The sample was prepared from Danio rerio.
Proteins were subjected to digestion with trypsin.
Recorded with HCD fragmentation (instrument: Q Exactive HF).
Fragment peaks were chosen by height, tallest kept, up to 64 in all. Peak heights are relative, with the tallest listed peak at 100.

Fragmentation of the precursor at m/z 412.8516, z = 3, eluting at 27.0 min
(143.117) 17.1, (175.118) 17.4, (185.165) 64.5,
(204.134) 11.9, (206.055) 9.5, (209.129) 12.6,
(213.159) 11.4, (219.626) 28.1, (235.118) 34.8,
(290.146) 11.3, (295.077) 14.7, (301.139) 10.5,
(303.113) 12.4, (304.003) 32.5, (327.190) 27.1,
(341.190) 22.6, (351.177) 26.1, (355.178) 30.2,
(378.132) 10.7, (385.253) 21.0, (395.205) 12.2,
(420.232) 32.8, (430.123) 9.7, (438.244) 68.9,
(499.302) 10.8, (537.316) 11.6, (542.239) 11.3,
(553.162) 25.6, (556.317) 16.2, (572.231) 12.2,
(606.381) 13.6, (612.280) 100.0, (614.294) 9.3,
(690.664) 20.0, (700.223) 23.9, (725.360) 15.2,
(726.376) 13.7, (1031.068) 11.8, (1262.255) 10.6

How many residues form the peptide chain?
The peptide has 10 residues.

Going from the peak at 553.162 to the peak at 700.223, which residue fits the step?
The observed gap, 147.061, agrees with the residue mass of phenylalanine (F), 147.068.

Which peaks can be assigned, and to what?
| m/z | ion |
|---|---|
| 204.13 | y2 |
| 341.19 | y3 |
| 438.24 | y4 |
| 219.63 | y4^2 |
| 537.32 | y5 |
| 295.08 | b2 |
| 553.16 | b4 |
| 700.22 | b5 |
| 420.23 | y4-H2O |

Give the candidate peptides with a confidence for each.
M(ox)M(ox)EEFVPHGK [99%]

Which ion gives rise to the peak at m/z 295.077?
m/z 295.077 represents b2, namely the first 2 residues (MM), charge 1+.

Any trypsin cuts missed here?
No missed sites.